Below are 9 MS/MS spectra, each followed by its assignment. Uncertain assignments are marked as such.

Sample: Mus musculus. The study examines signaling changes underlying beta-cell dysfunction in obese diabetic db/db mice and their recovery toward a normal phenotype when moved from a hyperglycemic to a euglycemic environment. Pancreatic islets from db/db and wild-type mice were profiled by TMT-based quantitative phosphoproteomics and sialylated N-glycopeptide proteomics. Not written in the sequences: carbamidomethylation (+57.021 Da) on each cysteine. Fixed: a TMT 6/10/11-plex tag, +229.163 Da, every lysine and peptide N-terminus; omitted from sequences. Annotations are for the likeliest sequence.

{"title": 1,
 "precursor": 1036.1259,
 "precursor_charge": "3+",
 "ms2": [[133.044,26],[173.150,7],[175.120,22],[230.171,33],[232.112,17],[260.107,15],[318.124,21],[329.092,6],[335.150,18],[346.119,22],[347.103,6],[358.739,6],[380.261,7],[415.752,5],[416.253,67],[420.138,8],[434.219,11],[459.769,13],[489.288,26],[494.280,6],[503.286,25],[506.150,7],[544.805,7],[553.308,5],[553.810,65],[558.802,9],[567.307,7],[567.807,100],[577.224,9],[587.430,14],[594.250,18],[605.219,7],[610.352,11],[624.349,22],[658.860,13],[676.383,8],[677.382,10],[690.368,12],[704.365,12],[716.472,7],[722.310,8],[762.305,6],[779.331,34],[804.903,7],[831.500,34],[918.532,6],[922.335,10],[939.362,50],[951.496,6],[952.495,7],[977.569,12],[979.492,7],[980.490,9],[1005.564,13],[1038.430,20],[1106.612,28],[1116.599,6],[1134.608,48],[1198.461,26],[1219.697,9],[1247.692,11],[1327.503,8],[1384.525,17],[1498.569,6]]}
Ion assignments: 175.120: y(1) +R, 335.150: y(2) +C, 434.219: y(3) +V, 594.250: y(4) +C, 722.310: y(5) +Q, 779.331: y(6) +G, 939.362: y(7) +C, 1038.430: y(8) +V, 1198.461: y(9) +C, 1327.503: y(10) +E, 1384.525: y(11) +G, 1498.569: y(12) +N, 587.430: b(1) +K, 716.472: b(2) +E, 358.739: b(2)^2+, 831.500: b(3) +N[Deamidated], 416.253: b(3)^2+, 918.532: b(4) +S, 459.769: b(4)^2+, 1005.564: b(5) +S, 503.286: b(5)^2+, 1134.608: b(6) +E, 567.807: b(6)^2+, 1247.692: b(7) +I, 624.349: b(7)^2+, 704.365: b(8)^2+ +C, 804.903: b(10)^2+ +SN, 318.124: y(2)-NH3, 577.224: y(4)-NH3, 762.305: y(6)-NH3, 922.335: y(7)-NH3, 494.280: b(5)-H2O^2+, 1116.599: b(6)-H2O, 558.802: b(6)-H2O^2+, 977.569: a(5), 1106.612: a(6), 1219.697: a(7), 232.112: internal CV-CO, 260.107: internal CV, 329.092: internal GEC-H2O, 346.119: internal CGQ, 347.103: internal GEC, 420.138: internal CVC, 506.150: internal CGQC, 133.044: Imm-C(cam), 230.171: intact tag
Matches: {"KEN[Deamidated]SSEICSNNGECVCGQCVCR": 0.99}
Intensity explained: 80%
Protein: Integrin beta-1 (Itgb1, P09055)
Position in protein: 518-539
Precursor neutral mass: 3105.356 Da

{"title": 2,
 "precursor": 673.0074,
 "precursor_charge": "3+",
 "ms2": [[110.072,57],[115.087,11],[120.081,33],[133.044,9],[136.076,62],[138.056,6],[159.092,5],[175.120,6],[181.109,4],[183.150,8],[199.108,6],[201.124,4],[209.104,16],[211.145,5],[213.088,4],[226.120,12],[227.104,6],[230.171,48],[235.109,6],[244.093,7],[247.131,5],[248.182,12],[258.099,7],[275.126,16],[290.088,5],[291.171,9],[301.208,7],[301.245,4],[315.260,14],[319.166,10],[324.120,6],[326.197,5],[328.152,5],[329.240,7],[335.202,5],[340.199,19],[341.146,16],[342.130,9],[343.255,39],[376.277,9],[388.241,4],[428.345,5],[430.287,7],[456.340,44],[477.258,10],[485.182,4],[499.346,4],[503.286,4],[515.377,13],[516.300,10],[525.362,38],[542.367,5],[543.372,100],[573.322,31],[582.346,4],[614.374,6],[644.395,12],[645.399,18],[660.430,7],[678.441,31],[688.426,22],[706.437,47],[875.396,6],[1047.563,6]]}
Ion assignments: none
Matches: none found
Precursor neutral mass: 2016.000 Da

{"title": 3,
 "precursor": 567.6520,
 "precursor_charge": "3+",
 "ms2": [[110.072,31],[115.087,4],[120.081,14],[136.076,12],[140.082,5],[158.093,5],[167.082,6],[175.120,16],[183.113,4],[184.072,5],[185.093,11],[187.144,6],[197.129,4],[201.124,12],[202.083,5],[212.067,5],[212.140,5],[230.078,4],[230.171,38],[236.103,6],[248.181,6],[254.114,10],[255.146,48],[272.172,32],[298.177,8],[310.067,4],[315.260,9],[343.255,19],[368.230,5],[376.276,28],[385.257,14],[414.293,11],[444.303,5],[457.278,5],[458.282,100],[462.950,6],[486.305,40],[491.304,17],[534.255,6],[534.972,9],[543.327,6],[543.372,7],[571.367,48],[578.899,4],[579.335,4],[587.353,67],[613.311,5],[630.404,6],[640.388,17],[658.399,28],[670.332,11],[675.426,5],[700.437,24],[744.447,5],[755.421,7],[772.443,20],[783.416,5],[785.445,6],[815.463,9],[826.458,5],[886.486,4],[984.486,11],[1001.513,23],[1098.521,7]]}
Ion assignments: 175.120: y(1) +R, 272.172: y(2) +P, 385.257: y(3) +L, 486.305: y(4) +T, 587.353: y(5) +T, 700.437: y(6) +L, 815.463: y(7) +N[Deamidated], 343.255: b(1) +L, 458.282: b(2) +D, 571.367: b(3) +L, 658.399: b(4) +S, 772.443: b(5) +N, 886.486: b(6) +N, 1001.513: b(7) +N[Deamidated], 158.093: y(1)-NH3, 255.146: y(2)-NH3, 368.230: y(3)-NH3, 640.388: b(4)-H2O, 755.421: b(5)-NH3, 984.486: b(7)-NH3, 315.260: a(1), 543.372: a(3), 630.404: a(4), 744.447: a(5), 183.113: internal LS-H2O, 184.072: internal SN-H2O, 201.124: internal LS, 202.083: internal SN, 230.078: internal NN[Deamidated], 230.171: intact tag
Matches: {"LDLSNNN[Deamidated]LTTLPR": 0.98}
Intensity explained: 69%
Protein: Leucine-rich repeat transmembrane protein FLRT1 (Flrt1, Q6RKD8)
Position in protein: 299-311
Precursor neutral mass: 1699.934 Da

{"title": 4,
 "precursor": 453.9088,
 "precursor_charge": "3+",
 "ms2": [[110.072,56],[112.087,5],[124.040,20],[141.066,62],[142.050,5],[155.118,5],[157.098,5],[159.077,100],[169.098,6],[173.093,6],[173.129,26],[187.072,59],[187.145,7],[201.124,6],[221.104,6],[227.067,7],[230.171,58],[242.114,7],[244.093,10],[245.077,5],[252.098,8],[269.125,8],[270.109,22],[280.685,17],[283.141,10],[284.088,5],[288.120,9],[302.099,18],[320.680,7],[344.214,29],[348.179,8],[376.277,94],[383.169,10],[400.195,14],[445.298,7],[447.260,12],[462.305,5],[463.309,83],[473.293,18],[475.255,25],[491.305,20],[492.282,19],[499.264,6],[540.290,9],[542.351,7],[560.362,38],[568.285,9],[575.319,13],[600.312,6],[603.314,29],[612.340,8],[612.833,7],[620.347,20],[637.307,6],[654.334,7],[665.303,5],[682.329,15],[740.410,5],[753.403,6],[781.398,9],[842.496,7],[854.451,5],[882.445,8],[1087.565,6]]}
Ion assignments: 376.277: y(1) +K, 491.305: y(2) +N[Deamidated], 620.347: y(3) +Q[Deamidated], 344.214: b(1) +N, 475.255: b(2) +M, 603.314: b(3) +Q, 473.293: y(2)-H2O, 447.260: a(2), 575.319: a(3), 110.072: Imm-H, 230.171: intact tag
Matches: {"NMQHQ[Deamidated]N[Deamidated]K": 0.99}
Intensity explained: 33%
Protein: Transmembrane and coiled-coil domain-containing protein 3 (Tmco3, Q8BH01)
Position in protein: 169-175
Precursor neutral mass: 1358.705 Da

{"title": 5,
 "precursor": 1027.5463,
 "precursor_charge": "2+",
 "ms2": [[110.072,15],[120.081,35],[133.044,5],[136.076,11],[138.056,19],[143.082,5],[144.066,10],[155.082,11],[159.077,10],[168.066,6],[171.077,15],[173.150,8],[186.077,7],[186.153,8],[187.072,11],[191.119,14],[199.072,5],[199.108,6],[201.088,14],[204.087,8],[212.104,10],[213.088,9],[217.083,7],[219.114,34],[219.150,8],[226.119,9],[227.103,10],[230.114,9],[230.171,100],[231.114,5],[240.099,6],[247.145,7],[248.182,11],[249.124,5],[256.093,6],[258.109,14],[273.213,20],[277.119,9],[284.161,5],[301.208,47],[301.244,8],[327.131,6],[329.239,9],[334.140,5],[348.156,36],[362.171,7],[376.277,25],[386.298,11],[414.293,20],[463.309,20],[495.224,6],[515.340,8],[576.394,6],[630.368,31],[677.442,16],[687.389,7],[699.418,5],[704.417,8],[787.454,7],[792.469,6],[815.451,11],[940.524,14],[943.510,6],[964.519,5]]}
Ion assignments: 376.277: y(1) +K, 463.309: y(2) +S, 576.394: y(3) +L, 677.442: y(4) +T, 792.469: y(5) +D, 964.519: y(7) +GN[Deamidated], 301.208: b(1) +A, 414.293: b(2) +I, 515.340: b(3) +T, 630.368: b(4) +D, 687.389: b(5) +G, 815.451: b(6) +Q, 943.510: b(8) +AG, 273.213: a(1), 386.298: a(2), 787.454: a(6), 120.081: Imm-F, 230.171: intact tag
Matches: {"AITDGQAGFGN[Deamidated]DTLSK": 0.99}
Intensity explained: 46%
Protein: YTH domain-containing family protein 3 (Ythdf3, Q8BYK6)
Position in protein: 165-180
Precursor neutral mass: 2053.078 Da

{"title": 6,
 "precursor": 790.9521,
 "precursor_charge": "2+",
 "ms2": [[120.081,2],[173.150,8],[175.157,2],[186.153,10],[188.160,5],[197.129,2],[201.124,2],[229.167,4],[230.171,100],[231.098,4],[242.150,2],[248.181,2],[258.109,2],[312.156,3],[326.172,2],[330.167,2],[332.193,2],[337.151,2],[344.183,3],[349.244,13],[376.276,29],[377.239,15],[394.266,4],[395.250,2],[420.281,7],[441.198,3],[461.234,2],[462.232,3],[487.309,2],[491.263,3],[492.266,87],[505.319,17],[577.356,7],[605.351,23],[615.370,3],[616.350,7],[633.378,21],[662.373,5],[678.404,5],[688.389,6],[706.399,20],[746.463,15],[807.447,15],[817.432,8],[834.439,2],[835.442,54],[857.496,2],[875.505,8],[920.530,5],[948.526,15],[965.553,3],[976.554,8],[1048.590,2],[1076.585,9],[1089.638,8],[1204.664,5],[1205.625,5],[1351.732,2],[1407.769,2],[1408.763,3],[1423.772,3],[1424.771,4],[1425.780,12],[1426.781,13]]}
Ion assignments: none
Matches: no reliable match
Precursor neutral mass: 1579.890 Da

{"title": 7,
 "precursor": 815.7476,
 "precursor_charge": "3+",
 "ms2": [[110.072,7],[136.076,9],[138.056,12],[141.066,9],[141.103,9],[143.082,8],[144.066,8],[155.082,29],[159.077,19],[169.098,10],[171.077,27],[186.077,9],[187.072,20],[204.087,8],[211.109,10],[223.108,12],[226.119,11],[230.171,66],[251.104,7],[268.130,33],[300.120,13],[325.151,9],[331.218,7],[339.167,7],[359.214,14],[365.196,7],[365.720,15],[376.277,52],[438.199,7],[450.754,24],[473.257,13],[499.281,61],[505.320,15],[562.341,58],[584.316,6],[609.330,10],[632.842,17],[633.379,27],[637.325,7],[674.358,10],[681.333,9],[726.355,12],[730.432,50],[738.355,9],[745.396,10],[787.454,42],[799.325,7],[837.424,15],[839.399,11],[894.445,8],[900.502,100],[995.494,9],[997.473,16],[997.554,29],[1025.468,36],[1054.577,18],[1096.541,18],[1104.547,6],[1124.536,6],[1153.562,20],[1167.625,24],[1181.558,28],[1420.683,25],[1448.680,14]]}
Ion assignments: none
Matches: no reliable match
Precursor neutral mass: 2444.221 Da

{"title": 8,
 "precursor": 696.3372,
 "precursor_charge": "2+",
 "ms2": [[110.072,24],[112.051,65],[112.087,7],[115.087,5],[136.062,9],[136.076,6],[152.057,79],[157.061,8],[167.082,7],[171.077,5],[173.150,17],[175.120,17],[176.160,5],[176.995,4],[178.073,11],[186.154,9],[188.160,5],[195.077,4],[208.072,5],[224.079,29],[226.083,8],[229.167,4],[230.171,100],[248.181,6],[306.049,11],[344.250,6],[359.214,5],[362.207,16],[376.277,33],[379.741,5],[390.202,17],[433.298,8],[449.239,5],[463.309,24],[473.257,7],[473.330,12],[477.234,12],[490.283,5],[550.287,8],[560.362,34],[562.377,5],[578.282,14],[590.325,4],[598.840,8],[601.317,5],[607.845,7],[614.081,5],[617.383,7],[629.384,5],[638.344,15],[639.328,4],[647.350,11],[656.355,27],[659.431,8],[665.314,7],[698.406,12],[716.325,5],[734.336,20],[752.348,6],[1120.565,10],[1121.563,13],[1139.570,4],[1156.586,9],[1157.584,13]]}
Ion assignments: 376.277: y(1) +K, 463.309: y(2) +S, 560.362: y(3) +P, 390.202: b(1) +C, 477.234: b(2) +S, 578.282: b(3) +T, 665.314: b(4) +S, 629.384: y(4)-H3PO4, 734.336: b(5)-H3PO4, 362.207: a(1), 449.239: a(2), 550.287: a(3), 647.350: precursor-H3PO4^2+, 230.171: intact tag
Matches: {"CSTSS[Phospho]PSK": 0.95}
Intensity explained: 35%
Protein: Centrosomal protein of 170 kDa (Cep170, Q6A065)
Position in protein: 959-966
Precursor neutral mass: 1390.660 Da

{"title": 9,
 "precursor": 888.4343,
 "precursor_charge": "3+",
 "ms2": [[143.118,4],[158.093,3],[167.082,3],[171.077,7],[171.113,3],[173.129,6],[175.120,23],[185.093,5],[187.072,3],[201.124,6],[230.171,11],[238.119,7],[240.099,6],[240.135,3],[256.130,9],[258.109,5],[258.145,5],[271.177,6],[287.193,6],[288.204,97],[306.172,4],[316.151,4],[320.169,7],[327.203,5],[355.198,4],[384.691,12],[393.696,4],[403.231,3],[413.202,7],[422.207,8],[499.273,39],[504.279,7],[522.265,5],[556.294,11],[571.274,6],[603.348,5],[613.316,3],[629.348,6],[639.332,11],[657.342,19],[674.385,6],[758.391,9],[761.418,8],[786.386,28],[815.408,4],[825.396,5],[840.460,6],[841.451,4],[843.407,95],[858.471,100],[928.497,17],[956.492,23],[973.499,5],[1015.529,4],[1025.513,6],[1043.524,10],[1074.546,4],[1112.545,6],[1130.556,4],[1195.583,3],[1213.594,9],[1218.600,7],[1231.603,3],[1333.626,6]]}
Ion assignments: 175.120: y(1) +R, 288.204: y(2) +I, 403.231: y(3) +D, 504.279: y(4) +T, 603.348: y(5) +V, 674.385: y(6) +A, 761.418: y(7) +S, 858.471: y(8) +P, 973.499: y(9) +D, 1074.546: y(10) +T, 1218.600: y(12) +GS, 1333.626: y(13) +N[Deamidated], 287.193: b(1) +G, 499.273: b(3) +PD, 556.294: b(4) +G, 657.342: b(5) +T, 786.386: b(6) +E, 843.407: b(7) +G, 956.492: b(8) +L, 1043.524: b(9) +S, 1130.556: b(10) +S, 1231.603: b(11) +T, 158.093: y(1)-NH3, 271.177: y(2)-NH3, 840.460: y(8)-H2O, 841.451: y(8)-NH3, 639.332: b(5)-H2O, 825.396: b(7)-H2O, 1025.513: b(9)-H2O, 1112.545: b(10)-H2O, 1213.594: b(11)-H2O, 629.348: a(5), 758.391: a(6), 815.408: a(7), 928.497: a(8), 1015.529: a(9), 143.118: internal GL-CO, 167.082: internal PS-H2O, 171.113: internal GL, 173.129: internal LS-CO, 185.093: internal PS, 187.072: internal EG, 201.124: internal LS, 238.119: internal PSA-H2O, 240.135: internal GLS-H2O, 256.130: internal PSA, 258.145: internal GLS, 316.151: internal TVN[Deamidated], 355.198: internal PSAV, 571.274: internal PSAVTD, 230.171: intact tag
Matches: {"GPDGTEGLSSTVN[Deamidated]GSTDPSAVTDIR": 0.99}
Intensity explained: 90%
Protein: Receptor-type tyrosine-protein phosphatase eta (Ptprj, Q64455)
Position in protein: 425-449
Precursor neutral mass: 2662.281 Da